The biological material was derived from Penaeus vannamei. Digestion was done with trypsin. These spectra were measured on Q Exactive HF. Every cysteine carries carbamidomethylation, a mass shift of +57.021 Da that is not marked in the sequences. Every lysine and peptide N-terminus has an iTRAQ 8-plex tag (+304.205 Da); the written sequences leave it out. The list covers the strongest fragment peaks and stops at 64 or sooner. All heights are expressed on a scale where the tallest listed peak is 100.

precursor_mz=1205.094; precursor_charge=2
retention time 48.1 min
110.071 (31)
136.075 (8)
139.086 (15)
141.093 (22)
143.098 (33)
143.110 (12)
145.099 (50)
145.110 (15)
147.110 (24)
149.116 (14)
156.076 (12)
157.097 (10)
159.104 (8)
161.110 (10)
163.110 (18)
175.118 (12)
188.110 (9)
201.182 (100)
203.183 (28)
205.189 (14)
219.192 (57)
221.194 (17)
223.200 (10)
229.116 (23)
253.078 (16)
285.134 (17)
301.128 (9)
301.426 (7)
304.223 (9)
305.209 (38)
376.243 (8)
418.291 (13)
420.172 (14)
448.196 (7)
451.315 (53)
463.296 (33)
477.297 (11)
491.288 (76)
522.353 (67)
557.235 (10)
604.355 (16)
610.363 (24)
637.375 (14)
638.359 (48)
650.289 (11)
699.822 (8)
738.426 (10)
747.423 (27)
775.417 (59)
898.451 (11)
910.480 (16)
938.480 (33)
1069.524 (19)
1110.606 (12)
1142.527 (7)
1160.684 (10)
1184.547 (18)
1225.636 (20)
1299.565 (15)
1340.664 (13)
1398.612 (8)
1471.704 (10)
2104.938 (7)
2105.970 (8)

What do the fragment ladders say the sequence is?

Precursor (2+) at m/z 1205.094: neutral mass 2408.173 Da.

y ions: C-terminus first, starting mass water plus a proton (19.018):
y1 451.315: +432.297 = K(+304.21)
y2 522.353: +71.038 = A
y3 637.375: +115.022 = D
y4 738.426: +101.051 = T
y5 898.451: +160.025 = C(+57.02)
y7 1110.606: +212.155 = perhaps L/I + V (order unknown)
y8 1225.636: +115.030 = D
y9 1340.664: +115.028 = possibly D
y10 1471.704: +131.040 = M
The last y ion falls 937.48 short of MH+, which corresponds to a gap, left open

From the N-terminus, the b series, with one proton (1.007) as its origin:
b1 491.288: +490.281 = W with the terminal +304.21
b2 638.359: +147.071 = F
b3 775.417: +137.058 = H
b4 938.480: +163.063 = Y
b5 1069.524: +131.044 = M
b6 1184.547: +115.023 = possibly D
b7 1299.565: +115.018 = D

Partial sequence: WFHYM<115.023>D<212.155>CTDAK.

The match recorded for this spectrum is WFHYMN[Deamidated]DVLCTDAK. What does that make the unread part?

N[Deamidated] weighs 115.027, for the gap of 115.023.
VL weighs 212.152, for the gap of 212.155.
Peptide mass: 2408.175 Da (calculated).

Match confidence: 99%
Fragment ions: immonium H = 110.071, immonium Y = 136.075, internal FH = 285.134, internal HY = 301.128, whole tag = 305.209, internal FHY = 448.196, y1 = 451.315, a1 = 463.296, b1 = 491.288, y2 = 522.353, a2 = 610.363, y3 = 637.375, b2 = 638.359, b7^2+ = 650.289, b8^2+ = 699.822, y4 = 738.426, a3 = 747.423, b3 = 775.417, y5 = 898.451, a4 = 910.480, b4 = 938.480, b5 = 1069.524, y7 = 1110.606, b6 = 1184.547, y8 = 1225.636, b7 = 1299.565, y9 = 1340.664, y10 = 1471.704